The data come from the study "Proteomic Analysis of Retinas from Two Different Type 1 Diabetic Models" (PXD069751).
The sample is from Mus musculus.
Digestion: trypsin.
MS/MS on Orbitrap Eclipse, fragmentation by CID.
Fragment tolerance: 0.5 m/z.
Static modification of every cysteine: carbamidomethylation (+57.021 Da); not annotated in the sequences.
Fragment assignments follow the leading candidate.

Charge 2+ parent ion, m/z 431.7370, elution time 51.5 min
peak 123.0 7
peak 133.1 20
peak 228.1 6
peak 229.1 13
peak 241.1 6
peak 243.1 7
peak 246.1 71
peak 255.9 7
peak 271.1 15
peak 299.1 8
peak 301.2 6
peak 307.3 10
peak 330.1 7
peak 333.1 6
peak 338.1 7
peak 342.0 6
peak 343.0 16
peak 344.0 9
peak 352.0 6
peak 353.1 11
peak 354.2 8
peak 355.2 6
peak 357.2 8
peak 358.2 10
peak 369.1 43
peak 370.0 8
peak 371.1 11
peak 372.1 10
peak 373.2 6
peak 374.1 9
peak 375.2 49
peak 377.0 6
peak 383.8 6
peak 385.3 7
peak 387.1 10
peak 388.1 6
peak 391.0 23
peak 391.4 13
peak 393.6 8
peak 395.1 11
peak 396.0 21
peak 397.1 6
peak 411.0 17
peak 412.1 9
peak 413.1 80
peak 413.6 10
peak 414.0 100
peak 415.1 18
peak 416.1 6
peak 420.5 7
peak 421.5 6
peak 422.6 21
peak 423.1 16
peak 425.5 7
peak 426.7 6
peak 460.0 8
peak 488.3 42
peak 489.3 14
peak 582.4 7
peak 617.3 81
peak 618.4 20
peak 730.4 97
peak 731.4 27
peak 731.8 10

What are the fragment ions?
mz,ion
133.1,y1
229.1,y2-NH3
246.1,y2
357.2,b3-H2O or y3-H2O
358.2,b3-NH3 or y3-NH3
375.2,y3 or b3
422.6,parent-H2O 2+
488.3,y4
489.3,y4 13C
617.3,b5
618.4,b5 13C
730.4,b6
731.4,b6 13C

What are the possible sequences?
* VQFLELN [very likely]

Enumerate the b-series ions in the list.
b5 and b6.

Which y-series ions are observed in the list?
y1, y2 and y4.

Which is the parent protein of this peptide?
Guanine nucleotide-binding protein G(t) subunit alpha-1 (Gnat1, P20612), residues 301 to 307; the same sequence is also encoded elsewhere (other genes: 1).

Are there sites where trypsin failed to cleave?
None were missed.